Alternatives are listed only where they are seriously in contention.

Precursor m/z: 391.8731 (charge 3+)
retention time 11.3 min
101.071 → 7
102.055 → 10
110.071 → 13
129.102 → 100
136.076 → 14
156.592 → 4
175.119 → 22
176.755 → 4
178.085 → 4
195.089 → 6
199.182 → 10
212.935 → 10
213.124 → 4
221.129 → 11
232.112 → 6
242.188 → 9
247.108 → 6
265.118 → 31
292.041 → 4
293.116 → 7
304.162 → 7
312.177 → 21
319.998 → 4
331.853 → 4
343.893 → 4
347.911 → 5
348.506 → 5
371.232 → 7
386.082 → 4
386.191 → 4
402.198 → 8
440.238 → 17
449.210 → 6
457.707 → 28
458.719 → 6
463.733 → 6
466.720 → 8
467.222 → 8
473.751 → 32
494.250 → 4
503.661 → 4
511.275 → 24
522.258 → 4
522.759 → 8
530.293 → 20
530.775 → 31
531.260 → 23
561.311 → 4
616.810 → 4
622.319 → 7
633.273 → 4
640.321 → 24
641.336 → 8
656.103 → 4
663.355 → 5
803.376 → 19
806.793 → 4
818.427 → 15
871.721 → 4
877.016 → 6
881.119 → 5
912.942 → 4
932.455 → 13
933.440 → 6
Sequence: LKEYEAQHR
Confidence: 0.99
Alternative assignments: n/a
Chemical formula: C51H80N16O16 | Calculated monoisotopic mass: 1172.5938 Da | Mass error: +3.1 ppm | Bonds covered: 7 of 8 | Species: Homo sapiens | Stretches of unproven order: L1-K2
Peak assignments:
101.071: immonium Q
102.055: immonium E
110.071: immonium H
136.076: immonium Y
156.592: y2^2
175.119: y1
242.188: b2
312.177: y2
371.232: b3
386.191: p-17^3
402.198: y6^2
440.238: y3
457.707: y7-18^2
466.720: y7^2
467.222: y7^2 13C
494.250: y4-17
511.275: y4
522.258: y8-17^2
640.321: y5
803.376: y6

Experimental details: The sample comes from Homo sapiens. The digestion used trypsin. Fragmented using HCD.